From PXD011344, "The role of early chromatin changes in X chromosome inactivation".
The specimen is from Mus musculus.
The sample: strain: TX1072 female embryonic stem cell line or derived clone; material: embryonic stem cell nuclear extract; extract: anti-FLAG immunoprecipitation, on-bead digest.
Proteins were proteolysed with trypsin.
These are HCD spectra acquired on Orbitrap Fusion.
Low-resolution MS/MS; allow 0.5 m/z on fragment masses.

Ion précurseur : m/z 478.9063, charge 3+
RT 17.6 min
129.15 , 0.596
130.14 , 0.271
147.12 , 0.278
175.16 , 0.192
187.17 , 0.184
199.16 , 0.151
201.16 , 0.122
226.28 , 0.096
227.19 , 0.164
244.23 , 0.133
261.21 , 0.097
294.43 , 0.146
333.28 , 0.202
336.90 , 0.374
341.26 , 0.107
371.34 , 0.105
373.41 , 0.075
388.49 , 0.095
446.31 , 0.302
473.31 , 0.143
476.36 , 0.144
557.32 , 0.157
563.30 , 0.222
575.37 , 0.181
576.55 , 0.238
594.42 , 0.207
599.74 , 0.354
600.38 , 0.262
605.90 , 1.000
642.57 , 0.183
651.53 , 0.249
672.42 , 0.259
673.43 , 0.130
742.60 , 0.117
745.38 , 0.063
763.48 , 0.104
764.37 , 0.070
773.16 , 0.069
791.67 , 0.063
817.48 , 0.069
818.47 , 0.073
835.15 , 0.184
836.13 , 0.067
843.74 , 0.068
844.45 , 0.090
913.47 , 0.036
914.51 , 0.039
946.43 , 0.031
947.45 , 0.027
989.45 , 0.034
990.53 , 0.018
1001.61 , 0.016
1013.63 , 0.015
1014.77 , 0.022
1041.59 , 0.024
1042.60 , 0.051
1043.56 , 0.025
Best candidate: KYPSPSCPEIASR (near certain)
Modifications: none
Calculated mass: 1433.6973 Da
Precursor mass error: -0.2 ppm
Cleavages seen: 7 of 12
Protein: Centrosome-associated protein ALMS1 (Alms1, Q8K4E0)
Position in protein: 2046-2058
Protein's organism: Mus musculus
Precursor neutral mass: 1433.697 Da
Order taken from the database: K1-S4, P5-S6, A11-S12
Labelled peaks: 175.16: y1, 244.23: y2-H2O, 333.28: y3, 336.90: y6²⁺, 371.34: b3-H2O, 373.41: b7-H2O²⁺, 388.49: y7²⁺, 446.31: y4, 473.31: p-H2O³⁺, 476.36: b4, 557.32: y5-H2O, 563.30: y11-H2O²⁺, 575.37: y5, 672.42: y6, 673.43: y6 M+1, 745.38: b7-H2O, 763.48: b7, 844.45: y8-H2O, 989.45: b9, 990.53: b9 M+1